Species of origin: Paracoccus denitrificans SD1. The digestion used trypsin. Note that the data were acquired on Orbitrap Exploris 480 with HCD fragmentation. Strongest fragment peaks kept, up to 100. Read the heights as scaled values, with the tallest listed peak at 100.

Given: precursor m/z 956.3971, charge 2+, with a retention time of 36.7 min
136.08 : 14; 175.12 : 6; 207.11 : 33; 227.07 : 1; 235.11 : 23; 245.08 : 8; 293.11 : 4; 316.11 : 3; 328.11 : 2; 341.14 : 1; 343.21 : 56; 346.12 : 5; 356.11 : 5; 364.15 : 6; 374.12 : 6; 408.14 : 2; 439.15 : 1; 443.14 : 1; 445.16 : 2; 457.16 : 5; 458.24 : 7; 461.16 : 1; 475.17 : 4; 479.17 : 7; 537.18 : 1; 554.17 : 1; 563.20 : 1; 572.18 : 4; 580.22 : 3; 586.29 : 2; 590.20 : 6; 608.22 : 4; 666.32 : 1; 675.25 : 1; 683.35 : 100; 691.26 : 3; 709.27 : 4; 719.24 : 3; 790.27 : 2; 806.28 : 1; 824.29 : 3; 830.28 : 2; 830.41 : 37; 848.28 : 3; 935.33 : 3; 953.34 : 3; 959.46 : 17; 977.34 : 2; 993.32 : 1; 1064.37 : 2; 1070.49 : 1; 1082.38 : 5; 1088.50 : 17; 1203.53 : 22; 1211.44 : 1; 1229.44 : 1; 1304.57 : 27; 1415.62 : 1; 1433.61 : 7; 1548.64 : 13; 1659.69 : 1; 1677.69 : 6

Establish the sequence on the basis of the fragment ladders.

With a charge of 2+, the precursor at m/z 956.3971 amounts to 1910.780 Da as a neutral molecule.

The y-ion series, read from the C-terminus, with a start of 19.018 (water plus a proton):
y1 175.12: +156.10 = R
y3 343.21: +168.09 = a gap that could be A + P
y4 458.24: +115.03 = D
y5 586.29: +128.05 = Q
y6 683.35: +97.06 = P
y7 830.41: +147.06 = F
y8 959.46: +129.05 = E
y9 1088.50: +129.04 = E
y10 1203.53: +115.03 = D
y11 1304.57: +101.04 = T
y12 1433.61: +129.04 = E
y13 1548.64: +115.03 = D
y14 1677.69: +129.05 = E
MH+ exceeds the last y ion by 234.10, corresponding to a gap that could be A + Y, or F + S, or H + P

b ions in order from the N-terminus, measured from a proton (1.007):
b2 235.11: +234.10 = a gap that could be A + Y, or F + S, or H + P
b3 364.15: +129.04 = E
b4 479.17: +115.02 = D
b5 608.22: +129.05 = E
b6 709.27: +101.05 = T
b7 824.29: +115.02 = D
b8 953.34: +129.05 = E
b9 1082.38: +129.04 = E
b10 1229.44: +147.06 = F

Sequence with mass gaps: (234.10 Da)EDETDEEFPQD(168.09 Da)R.

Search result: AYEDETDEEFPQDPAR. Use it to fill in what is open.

Gap 234.10 -> AY (234.100)
Gap 168.09 -> PA (168.090)
Calculated mass 1910.781 Da; observed 1910.780 Da.

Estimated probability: 99%
Matched peaks: y6 at 683.35, y3 at 343.21, y7 at 830.41, a2 at 207.11, y11 at 1304.57, b2 at 235.11, y10 at 1203.53, y8 at 959.46, y9 at 1088.50, immonium Y at 136.08, y13 at 1548.64, int. ED at 245.08, b4 at 479.17, y12 at 1433.61, y4 at 458.24, int. EDE at 374.12, b3 at 364.15, y1 at 175.12, y14 at 1677.69, b9 at 1082.38, int. DET at 346.12, int. EDE-H2O at 356.11, int. YE at 293.11, b5 at 608.22, int. EDET at 475.17, b6 at 709.27, b7 at 824.29, b8 at 953.34, b6-H2O at 691.26, b8-H2O at 935.33, a5 at 580.22, int. YED at 408.14, y5 at 586.29, int. DET-H2O at 328.11, b9-H2O at 1064.37, b10-H2O at 1211.44, int. PQD at 341.14, y9-H2O at 1070.49, y6-NH3 at 666.32, int. ED-H2O at 227.07, int. YEDE at 537.18, b7-H2O at 806.28, b10 at 1229.44, b4-H2O at 461.16, y14-H2O at 1659.69